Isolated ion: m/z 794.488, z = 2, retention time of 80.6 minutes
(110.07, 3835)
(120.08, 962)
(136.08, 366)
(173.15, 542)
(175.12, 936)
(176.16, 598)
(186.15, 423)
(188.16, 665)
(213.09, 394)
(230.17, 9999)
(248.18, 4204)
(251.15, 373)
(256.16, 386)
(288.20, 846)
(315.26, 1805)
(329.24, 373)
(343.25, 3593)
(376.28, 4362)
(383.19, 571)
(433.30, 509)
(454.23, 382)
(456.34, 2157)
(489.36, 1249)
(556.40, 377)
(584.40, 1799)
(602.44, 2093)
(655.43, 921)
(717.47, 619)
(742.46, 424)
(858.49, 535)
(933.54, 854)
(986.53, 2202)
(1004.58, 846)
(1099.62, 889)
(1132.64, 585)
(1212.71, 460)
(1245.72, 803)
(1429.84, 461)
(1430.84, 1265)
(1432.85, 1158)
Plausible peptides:
1. [TMT6plex]-LLQASEDLLK[TMT6plex] | almost certain, 99%
Modifications: a TMT 6/10/11-plex tag on the N-terminus and a TMT 6/10/11-plex tag on K10
Formula: C66[13C]8H128N14[15N]2O21
Monoisotopic mass: 1586.9649 Da
Share of listed intensity explained: 65%
Bond coverage: 9 of 9
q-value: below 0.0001
Protein: Nucleoside diphosphate kinase (NME2, A0A9L0SKQ6)
Position in protein: 303-312
Order taken from the database: none
Peak annotations: {"tag ion": 230.17, "a1": 315.26, "b1": 343.25, "y1": 376.28, "b2": 456.34, "y2": 489.36, "a3": 556.40, "b3": 584.40, "y3": 602.44, "b4": 655.43, "y4": 717.47, "b5": 742.46, "y6": 933.54, "b7": 986.53, "y7": 1004.58, "b8": 1099.62, "y8": 1132.64, "b9": 1212.71, "y9": 1245.72}

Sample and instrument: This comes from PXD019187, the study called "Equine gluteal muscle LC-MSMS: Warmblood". Species sampled: Equus caballus. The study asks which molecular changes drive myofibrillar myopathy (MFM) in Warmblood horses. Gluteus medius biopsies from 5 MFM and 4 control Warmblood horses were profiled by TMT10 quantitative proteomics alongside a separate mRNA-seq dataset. Sample conditions: strain: Warmblood; material: gluteus medius muscle; mixed groups: myofibrillar myopathy and control horses in one TMT10 set; extract: RIPA buffer protein extract, tryptic peptides. Protein cleavage by trypsin. Measurements were performed with Q Exactive HF as the instrument.